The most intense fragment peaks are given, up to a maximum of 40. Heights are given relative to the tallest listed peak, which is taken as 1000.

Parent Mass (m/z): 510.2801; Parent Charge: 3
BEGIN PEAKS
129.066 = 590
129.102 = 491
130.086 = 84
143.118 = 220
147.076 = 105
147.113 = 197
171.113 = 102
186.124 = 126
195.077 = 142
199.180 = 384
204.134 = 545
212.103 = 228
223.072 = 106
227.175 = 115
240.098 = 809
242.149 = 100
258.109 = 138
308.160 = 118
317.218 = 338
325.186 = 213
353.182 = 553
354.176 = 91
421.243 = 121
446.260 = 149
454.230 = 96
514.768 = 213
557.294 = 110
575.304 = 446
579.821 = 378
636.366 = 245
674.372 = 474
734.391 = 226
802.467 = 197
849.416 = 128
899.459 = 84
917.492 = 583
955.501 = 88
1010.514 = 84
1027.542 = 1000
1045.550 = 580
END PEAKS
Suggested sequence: EQLIQDKVEELGK (confident)
Matched intensity: 78%
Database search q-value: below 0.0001
Measured neutral mass: 1527.818 Da
Stretches of unproven order: E1-Q2
Labelled peaks: 129.102: y1-H2O | 130.086: y1-NH3 | 143.118: LG-CO internal | 147.113: y1 | 171.113: LG internal | 186.124: y2-H2O | 199.180: LI-CO internal | 204.134: y2 | 227.175: LI internal | 240.098: b2-H2O | 242.149: QL internal | 258.109: b2 | 317.218: y3 | 353.182: b3-H2O | 446.260: y4 | 514.768: y9-NH3^2+ | 557.294: y5-H2O | 575.304: y5 | 579.821: y10^2+ | 636.366: y11^2+ | 674.372: y6 | 802.467: y7 | 917.492: y8 | 1027.542: y9-H2O | 1045.550: y9

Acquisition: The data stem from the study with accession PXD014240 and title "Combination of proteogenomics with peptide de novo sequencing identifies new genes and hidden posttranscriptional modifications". Taxonomy: Sordaria macrospora. Experimental condition: strain: R19027 (wild type); genotype: wild type; genome: PRJNA391581; material: mycelium; time: 7 days; medium: BMM liquid medium; method: trypsin digestion, pH 8. Peptides were produced with trypsin as the protease.